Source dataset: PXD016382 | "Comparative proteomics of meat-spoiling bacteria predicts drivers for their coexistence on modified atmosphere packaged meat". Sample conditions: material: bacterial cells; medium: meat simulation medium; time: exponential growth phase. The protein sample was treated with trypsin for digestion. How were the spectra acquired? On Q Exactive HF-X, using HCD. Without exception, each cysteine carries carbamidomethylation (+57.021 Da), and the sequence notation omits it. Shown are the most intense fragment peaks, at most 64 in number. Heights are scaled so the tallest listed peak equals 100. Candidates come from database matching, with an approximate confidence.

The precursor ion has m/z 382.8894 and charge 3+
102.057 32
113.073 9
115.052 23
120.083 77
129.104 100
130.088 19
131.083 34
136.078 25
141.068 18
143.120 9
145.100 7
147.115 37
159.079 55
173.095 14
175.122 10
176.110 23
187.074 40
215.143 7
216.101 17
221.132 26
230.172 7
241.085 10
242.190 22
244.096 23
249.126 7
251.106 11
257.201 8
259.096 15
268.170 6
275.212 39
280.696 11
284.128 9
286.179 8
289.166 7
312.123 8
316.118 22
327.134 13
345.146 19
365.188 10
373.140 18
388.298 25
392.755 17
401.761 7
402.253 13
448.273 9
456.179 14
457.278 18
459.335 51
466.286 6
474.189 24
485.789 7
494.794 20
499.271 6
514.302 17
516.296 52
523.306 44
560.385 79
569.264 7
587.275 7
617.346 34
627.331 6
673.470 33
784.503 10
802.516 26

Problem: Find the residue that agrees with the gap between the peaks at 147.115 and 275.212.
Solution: Gap 128.097: lysine (K), residue mass 128.095.

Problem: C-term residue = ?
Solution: Residue: lysine (K).

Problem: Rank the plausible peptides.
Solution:
1) TGGEELTALKK 0.99

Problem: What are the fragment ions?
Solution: {"129.104": "y1-H2O+", "560.385": "y5+", "159.079": "b2+", "459.335": "y4+", "523.306": "y10++", "187.074": "internal GE", "275.212": "y2+", "147.115": "y1+", "131.083": "a2+", "673.470": "y6+", "102.057": "imm E", "802.516": "y7+", "388.298": "y3+", "474.189": "b5+", "244.096": "internal GGE", "115.052": "internal GG", "316.118": "internal GEE", "242.190": "internal LK", "494.794": "y9++", "130.088": "y1-NH3+", "345.146": "b4+", "373.140": "internal GGEE", "457.278": "y8-H2O++", "141.068": "b2-H2O+", "514.302": "y10-H2O++", "392.755": "y7-H2O++", "216.101": "b3+", "259.096": "internal EE", "173.095": "internal TA", "456.179": "b5-H2O+", "327.134": "b4-H2O+", "280.696": "y5++", "784.503": "y7-H2O+", "241.085": "internal EE-H2O", "257.201": "y2-H2O+", "286.179": "internal LTA", "569.264": "b6-H2O+", "587.275": "b6+", "215.143": "internal LT", "145.100": "internal TA-CO", "230.172": "y4++", "401.761": "y7++", "485.789": "y9-H2O++", "466.286": "y8++", "268.170": "internal LTA-H2O"}